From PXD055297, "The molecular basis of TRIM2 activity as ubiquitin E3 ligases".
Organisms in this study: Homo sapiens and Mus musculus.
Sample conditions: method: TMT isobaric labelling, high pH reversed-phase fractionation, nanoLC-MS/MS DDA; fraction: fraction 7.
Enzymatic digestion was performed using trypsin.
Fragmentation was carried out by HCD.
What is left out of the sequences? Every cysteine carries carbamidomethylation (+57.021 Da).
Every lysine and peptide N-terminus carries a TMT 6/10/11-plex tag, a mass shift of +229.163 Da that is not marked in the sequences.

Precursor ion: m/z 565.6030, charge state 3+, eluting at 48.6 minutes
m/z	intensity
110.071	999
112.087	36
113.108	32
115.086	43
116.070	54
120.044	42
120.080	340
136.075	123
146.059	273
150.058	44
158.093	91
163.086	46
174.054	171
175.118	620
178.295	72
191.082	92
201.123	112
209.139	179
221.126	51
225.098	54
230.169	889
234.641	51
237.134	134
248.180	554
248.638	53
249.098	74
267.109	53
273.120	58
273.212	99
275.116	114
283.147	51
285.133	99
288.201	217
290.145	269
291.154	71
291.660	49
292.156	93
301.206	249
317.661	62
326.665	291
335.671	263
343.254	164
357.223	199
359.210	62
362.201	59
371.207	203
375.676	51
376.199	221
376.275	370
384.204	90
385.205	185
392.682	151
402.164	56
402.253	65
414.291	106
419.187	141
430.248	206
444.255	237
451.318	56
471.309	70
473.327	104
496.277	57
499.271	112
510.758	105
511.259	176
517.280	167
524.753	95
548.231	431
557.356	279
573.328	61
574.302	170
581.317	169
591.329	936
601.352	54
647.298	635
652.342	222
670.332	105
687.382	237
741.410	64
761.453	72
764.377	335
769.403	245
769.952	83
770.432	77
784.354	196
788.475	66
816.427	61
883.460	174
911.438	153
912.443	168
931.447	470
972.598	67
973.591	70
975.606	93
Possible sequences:
* AESGW(kyn)FHVEEDR, probability 90%
Modifications: oxidation to kynurenine on W5 | Formula: C71[13C]4H108N19[15N]O25 | Share of listed intensity explained: 41% | Backbone bonds with an ion: 11 of 11 | Precursor neutral mass: 1693.787 Da | Stretches of unproven order: none
Fragment assignments: y1 175.118; y2 290.145; y3 419.187; y4 548.231; y5 647.298; y6 784.354; y6++ 392.682; b1 301.206; b2 430.248; b3 517.280; b4 574.302; b5 764.377; b6 911.438; b7++ 524.753; y1-NH3 158.093; y2-NH3 273.120; y3-NH3 402.164; b3-H2O 499.271; a1 273.212; a2 402.253; int. FHV 384.204; immonium H 110.071; immonium R-NH3 112.087; immonium F 120.080; whole tag 230.169; b6 iso1 912.443